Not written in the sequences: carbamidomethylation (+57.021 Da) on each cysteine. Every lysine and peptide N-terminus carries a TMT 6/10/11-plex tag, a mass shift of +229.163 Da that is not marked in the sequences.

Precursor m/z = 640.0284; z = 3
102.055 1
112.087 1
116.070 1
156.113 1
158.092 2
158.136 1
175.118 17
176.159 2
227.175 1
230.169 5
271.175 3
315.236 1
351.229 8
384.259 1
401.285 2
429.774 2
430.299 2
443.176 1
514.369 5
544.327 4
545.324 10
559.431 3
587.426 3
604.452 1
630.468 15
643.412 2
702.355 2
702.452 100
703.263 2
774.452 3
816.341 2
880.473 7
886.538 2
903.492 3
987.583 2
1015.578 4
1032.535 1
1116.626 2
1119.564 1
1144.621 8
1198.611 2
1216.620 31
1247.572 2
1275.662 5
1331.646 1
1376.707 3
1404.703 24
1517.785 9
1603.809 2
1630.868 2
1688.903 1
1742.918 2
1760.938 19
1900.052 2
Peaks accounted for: y1 175.118 | y3 401.285 | y4 514.369 | y5 643.412 | y6 774.452 | y7 903.492 | y8 1032.535 | y9 1119.564 | y10 1216.620 | y11 1331.646 | b1 587.426 | b2 702.452 | b4 886.538 | b5 1015.578 | b6 1144.621 | b7 1275.662 | b8 1404.703 | b9 1517.785 | b10 1630.868 | y1-NH3 158.092 | y2-NH3 271.175 | y3-NH3 384.259 | y10-H2O 1198.611 | a1 559.431 | a5 987.583 | a6 1116.626 | a8 1376.707 | int IL 227.175 | int PSEE 443.176 | immonium E 102.055 | immonium R-NH3 112.087 | whole tag 230.169
Candidate: KDPSEEMEILLR (confidence 99%)
Mods: only the fixed ones; Elemental formula: C78[13C]8H146N18[15N]2O26S; Calculated monoisotopic mass: 1917.0647 Da; Precursor error: -0.7 ppm; Intensity explained: 74%; Protein match: non-specific serine/threonine protein kinase (NEMVEDRAFT_v1g135493, A7SWM6); Position in protein: 392-403; Residues the ladder does not order: none

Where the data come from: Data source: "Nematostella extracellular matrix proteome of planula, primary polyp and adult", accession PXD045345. The sample was taken from Nematostella vectensis. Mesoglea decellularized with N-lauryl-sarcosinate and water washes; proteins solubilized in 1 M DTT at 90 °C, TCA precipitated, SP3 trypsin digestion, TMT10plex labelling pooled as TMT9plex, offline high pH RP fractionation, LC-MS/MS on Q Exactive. Sample details: material: decellularized mesoglea (extracellular matrix). Digestion protease: trypsin. Instrument = Q Exactive.